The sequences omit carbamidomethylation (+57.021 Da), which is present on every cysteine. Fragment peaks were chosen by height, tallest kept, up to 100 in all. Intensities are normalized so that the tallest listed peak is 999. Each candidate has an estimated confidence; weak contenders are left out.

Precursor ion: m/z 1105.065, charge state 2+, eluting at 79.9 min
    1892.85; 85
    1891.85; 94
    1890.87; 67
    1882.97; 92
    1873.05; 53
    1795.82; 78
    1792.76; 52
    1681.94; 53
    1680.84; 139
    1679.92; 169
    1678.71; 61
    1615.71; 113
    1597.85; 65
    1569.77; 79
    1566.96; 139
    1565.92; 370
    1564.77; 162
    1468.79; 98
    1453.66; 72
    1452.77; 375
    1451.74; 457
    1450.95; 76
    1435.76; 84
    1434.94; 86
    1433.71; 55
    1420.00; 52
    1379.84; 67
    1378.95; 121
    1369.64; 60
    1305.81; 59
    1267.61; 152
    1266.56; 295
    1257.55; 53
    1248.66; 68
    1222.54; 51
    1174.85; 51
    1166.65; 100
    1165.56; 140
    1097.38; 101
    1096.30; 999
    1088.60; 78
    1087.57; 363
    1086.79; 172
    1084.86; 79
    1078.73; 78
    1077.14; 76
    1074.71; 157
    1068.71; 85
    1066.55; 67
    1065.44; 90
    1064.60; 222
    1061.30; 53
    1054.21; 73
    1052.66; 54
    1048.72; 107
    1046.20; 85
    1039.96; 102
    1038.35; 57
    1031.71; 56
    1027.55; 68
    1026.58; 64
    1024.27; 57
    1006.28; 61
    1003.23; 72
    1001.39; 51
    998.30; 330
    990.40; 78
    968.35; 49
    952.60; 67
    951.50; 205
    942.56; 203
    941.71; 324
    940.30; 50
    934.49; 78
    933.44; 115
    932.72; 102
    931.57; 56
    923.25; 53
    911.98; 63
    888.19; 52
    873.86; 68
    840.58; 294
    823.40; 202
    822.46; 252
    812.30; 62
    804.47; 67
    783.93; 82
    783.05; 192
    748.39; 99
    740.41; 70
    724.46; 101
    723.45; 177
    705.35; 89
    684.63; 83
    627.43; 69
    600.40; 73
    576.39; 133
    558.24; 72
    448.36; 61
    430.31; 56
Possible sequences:
1) LTISDDLGQTTLEVFKEDGK - 99%
Modifications: none; Bond coverage: 15 of 19; Species: Borreliella burgdorferi; Residues the ladder does not order: S4-D5, G8-Q9, D18-K20
Fragment ions: 1096.30 is precursor-18^2+; 1451.74 is y13; 1452.77 is y13 isotope; 998.30 is y18^2+; 941.71 is y17^2+; 1266.56 is y11; 840.58 is y15^2+; 822.46 is y7; 1064.60 is y9; 951.50 is y8; 783.05 is y14^2+; 723.45 is y6; 1679.92 is y15; 1564.77 is y14; 1267.61 is y11 isotope; 1165.56 is y10; 1680.84 is y15 isotope; 576.39 is y5; 933.44 is y8-18; 1615.71 is b15-18; 1048.72 is y19^2+; 724.46 is y6 isotope; 1166.65 is y10 isotope; 1468.79 is b14-18; 1891.85 is b17 isotope; 1065.44 is y9 isotope; 705.35 is y6-18; 558.24 is y5-18; 740.41 is b7-18; 627.43 is b6-18; 1248.66 is y11-18; 1027.55 is b10-17; 1890.87 is b17; 952.60 is y8 isotope; 804.47 is y7-18; 1026.58 is b10-18; 448.36 is y4; 1369.64 is b13-18; 430.31 is y4-18; 1433.71 is y13-18; 1873.05 is b17-18

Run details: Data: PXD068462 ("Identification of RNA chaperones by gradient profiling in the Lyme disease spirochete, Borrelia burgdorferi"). Sampled organism(s): Borreliella burgdorferi. The proteins were cleaved with trypsin. Acquisition: CID on LTQ Orbitrap Velos. MS2 resolution: low (0.5 m/z tolerance).